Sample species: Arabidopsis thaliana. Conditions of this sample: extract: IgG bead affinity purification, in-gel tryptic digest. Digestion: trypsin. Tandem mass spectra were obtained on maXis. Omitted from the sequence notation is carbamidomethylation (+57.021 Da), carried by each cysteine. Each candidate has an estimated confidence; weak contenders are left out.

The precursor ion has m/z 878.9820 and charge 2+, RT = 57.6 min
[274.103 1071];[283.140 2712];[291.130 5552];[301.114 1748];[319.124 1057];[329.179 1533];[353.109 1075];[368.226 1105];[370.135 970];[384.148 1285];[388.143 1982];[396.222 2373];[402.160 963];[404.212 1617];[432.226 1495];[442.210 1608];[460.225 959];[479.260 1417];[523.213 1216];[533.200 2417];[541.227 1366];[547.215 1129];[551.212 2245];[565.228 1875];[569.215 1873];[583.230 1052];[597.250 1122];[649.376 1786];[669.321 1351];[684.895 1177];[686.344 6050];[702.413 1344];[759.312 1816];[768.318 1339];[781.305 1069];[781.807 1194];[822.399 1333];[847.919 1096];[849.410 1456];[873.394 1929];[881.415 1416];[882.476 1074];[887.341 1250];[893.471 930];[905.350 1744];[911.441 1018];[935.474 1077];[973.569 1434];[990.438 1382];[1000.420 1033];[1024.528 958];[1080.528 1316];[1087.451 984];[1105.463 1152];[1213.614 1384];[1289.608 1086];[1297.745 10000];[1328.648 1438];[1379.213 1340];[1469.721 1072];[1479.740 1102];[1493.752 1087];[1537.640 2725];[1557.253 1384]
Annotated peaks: 432.23: a5 | 442.21: b5-H2O | 460.23: b5 | 649.38: y14++ | 684.90: y15++ | 702.41: y8 | 973.57: y11 | 1297.75: y14
Likeliest peptide: MGSIAPNLSAIVGSAVAAK
How sure: about even, 60%
Close rivals: -
Neutral mass: 1755.949 Da